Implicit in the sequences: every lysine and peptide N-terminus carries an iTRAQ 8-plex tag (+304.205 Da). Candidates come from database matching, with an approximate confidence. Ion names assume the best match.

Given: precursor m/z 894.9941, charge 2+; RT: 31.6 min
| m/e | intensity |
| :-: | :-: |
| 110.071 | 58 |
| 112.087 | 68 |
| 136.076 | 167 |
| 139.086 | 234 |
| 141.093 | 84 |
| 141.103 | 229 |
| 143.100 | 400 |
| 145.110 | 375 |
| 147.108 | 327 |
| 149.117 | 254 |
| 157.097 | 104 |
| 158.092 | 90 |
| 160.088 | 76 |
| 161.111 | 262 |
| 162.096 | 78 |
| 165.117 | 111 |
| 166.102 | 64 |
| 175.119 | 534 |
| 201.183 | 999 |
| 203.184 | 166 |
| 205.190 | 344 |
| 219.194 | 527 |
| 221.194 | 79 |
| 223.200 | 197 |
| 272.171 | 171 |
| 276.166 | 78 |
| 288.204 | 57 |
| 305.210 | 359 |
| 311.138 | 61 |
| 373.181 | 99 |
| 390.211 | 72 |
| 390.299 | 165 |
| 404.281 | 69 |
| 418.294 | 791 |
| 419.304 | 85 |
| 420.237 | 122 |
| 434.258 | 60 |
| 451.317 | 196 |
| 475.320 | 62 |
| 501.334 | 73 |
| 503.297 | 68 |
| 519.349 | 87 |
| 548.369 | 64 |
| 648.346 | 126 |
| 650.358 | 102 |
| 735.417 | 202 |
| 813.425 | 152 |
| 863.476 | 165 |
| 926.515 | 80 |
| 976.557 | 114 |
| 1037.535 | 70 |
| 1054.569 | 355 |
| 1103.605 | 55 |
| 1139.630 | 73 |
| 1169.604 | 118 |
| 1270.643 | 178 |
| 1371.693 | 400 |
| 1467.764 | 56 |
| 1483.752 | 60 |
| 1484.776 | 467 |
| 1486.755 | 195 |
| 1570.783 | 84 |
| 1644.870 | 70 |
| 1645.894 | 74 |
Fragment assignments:
- y1, 175.12
- y2, 276.17
- y3, 390.21
- y4, 503.30
- y5, 650.36
- y6, 813.43
- y7, 926.52
- y8, 1054.57
- y9, 1169.60
- y10, 1270.64
- y11, 1371.69
- b1, 418.29
- b2, 519.35
- b4, 735.42
- b5, 863.48
- b6, 976.56
- b7, 1139.63
- y1-NH3, 158.09
- y3-NH3, 373.18
- y8-NH3, 1037.54
- b2-H2O, 501.33
- a1, 390.30
- immonium R-NH3, 112.09
- immonium Y, 136.08
- cleaved tag, 305.21
Candidates, best first:
#1 LTTDQIYFLNTR	confident, 99%
Formula: C74[13C]7H129N20[15N]O24; Calculated monoisotopic mass: 1787.9725 Da; Mass error: +0.7 ppm; Share of listed intensity explained: 40%; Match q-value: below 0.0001; Protein: Arachidonate--CoA ligase (A0A3Q1FS66); Organism: Acanthochromis polyacanthus; Precursor neutral mass: 1787.974 Da; Order not shown by the fragments: none

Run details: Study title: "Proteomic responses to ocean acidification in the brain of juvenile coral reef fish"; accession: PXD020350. Biological source: Acanthochromis polyacanthus. Experimental condition: material: whole brain; time: juvenile, 5 weeks old; extract: protein, tryptic peptides, SCX fractionated; mixed channels: control and elevated CO2 (short-term, long-term, inter-generational) for sensitive and tolerant parental phenotypes. Proteolytic enzyme: trypsin. The spectra were recorded on Q Exactive HF.